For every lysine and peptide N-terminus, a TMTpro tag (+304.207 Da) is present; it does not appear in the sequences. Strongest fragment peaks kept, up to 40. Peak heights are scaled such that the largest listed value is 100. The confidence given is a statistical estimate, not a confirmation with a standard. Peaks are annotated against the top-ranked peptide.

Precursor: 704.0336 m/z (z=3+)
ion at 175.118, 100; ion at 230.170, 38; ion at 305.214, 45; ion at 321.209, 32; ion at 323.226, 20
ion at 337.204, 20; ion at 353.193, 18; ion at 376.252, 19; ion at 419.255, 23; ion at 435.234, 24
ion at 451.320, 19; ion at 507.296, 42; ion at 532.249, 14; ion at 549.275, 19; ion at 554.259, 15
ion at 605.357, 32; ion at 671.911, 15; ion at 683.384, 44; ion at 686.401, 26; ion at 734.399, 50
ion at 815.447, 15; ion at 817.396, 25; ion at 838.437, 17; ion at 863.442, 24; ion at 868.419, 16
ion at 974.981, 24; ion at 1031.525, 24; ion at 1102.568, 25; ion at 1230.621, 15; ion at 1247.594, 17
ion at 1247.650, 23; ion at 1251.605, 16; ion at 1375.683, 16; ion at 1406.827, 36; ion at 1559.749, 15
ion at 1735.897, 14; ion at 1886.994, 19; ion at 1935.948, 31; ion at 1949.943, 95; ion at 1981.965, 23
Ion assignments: 175.118 (y1 +R); 435.234 (y3 +PY); 549.275 (y4 +N); 353.193 (y5²⁺ +R); 1247.650 (y10); 376.252 (b1 +A); 605.357 (b4 +ASA); 734.399 (b5 +E); 863.442 (b6 +E); 838.437 (b13²⁺); 532.249 (y4-NH3); 817.396 (y6-NH3); 1031.525 (y8-NH3); 1102.568 (y9-NH3); 1230.621 (y10-NH3); 1559.749 (y13-NH3); 305.214 (tag ion)
What it could be:
1. AASAEEQATIERNPYR - 99%
Modifications: only the fixed ones; Molecular formula: C83[13C]7H145N25[15N]2O31; Error: +0.7 ppm; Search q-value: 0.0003; Source protein: Small ribosomal subunit protein uS7m (Mrps7, Q80X85); Protein positions: 128-143; Organism: Mus musculus; Stretches of unproven order: A2-A4, Q7-E11, P14-Y15

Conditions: Organism(s): Mus musculus. enzyme=trypsin. Which instrument? Orbitrap Fusion Lumos.